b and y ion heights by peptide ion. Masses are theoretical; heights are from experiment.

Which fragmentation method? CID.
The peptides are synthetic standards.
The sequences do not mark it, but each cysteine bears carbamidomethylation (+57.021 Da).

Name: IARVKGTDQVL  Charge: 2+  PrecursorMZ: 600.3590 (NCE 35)
#1 185.128  1 "b2"
#2 231.170  2 "y2"
#3 341.230  18 "b3"
#4 359.229  5 "y3"
#5 421.248  18 "b8(2+)"
#6 440.298  11 "b4"
#7 474.256  6 "y4"
#8 485.277  18 "b9(2+)"
#9 508.298  10 "y9(2+)"
#10 534.812  100 "b10(2+)"
#11 543.817  26 "y10(2+)"
#12 568.393  44 "b5"
#13 575.304  2 "y5"
#14 625.414  3 "b6"
#15 632.325  2 "y6"
#16 726.462  11 "b7"
#17 760.420  3 "y7"
#18 841.489  30 "b8"
#19 859.488  2 "y8"
#20 969.548  6 "b9"
#21 1068.616  3 "b10"

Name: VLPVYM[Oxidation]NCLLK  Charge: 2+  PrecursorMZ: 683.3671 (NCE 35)
#1 577.291  100 "y9(2+)"
#2 633.833  1 "y10(2+)"
#3 957.453  3 "y7"
#4 1153.574  5 "y9"
#5 1219.621  1 "b10"

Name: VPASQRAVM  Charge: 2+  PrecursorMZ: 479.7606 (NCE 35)
#1 150.058  3 "y1"
#2 197.128  4 "b2"
#3 249.127  2 "y2"
#4 268.166  2 "b3"
#5 320.164  4 "y3"
#6 355.701  19 "b7(2+)"
#7 405.235  25 "b8(2+)"
#8 430.226  100 "y8(2+)"
#9 604.324  3 "y5"
#10 639.357  10 "b6"
#11 691.356  8 "y6"
#12 710.394  6 "b7"
#13 762.393  17 "y7"
#14 809.463  7 "b8"
#15 859.445  4 "y8"

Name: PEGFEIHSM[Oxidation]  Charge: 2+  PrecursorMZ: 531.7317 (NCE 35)
#1 166.053  4 "y1"
#2 227.103  34 "b2"
#3 253.085  17 "y2"
#4 284.124  9 "b3"
#5 390.144  28 "y3"
#6 405.693  8 "b7(2+)"
#7 431.193  95 "b4"
#8 449.209  17 "b8(2+)"
#9 483.205  2 "y8(2+)"
#10 503.228  33 "y4"
#11 560.235  18 "b5"
#12 632.271  17 "y5"
#13 673.319  13 "b6"
#14 779.339  8 "y6"
#15 810.378  21 "b7"
#16 836.361  100 "y7"
#17 897.410  6 "b8"
#18 965.403  19 "y8"